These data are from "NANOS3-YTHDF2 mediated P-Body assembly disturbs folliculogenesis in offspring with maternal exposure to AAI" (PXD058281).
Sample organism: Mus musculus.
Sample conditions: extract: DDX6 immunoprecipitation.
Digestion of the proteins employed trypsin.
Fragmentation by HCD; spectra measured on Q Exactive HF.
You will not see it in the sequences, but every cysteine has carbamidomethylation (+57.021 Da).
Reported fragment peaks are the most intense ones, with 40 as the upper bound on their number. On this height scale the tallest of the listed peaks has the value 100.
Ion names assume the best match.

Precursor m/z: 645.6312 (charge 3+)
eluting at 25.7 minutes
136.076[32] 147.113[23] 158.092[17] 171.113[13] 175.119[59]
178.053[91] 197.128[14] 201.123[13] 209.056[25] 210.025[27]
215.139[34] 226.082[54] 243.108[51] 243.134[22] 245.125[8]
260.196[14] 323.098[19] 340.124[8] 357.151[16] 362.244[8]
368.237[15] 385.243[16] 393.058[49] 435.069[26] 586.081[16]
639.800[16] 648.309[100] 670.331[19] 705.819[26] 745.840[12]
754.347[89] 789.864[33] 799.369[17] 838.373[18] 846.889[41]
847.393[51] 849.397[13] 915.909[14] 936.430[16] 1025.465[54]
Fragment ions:
- 175.119: y1
- 670.331: y5
- 799.369: y6
- 1025.465: y8
- 648.309: y10++
- 705.819: y11++
- 754.347: y12++
- 789.864: y13++
- 846.889: y14++
- 243.108: b2
- 357.151: b3
- 158.092: y1-NH3
- 245.125: y2-NH3
- 639.800: y10-NH3++
- 745.840: y12-NH3++
- 838.373: y14-NH3++
- 226.082: b2-NH3
- 340.124: b3-NH3
- 847.393: y14++ isotope
Best hit: NQNAPDNRPEENFFSR (confident, 99%)
Modified residues: none; Calculated monoisotopic mass: 1933.8667 Da; Mass error: +2.6 ppm; Intensity explained: 58%; Backbone bonds with an ion: 9 of 15; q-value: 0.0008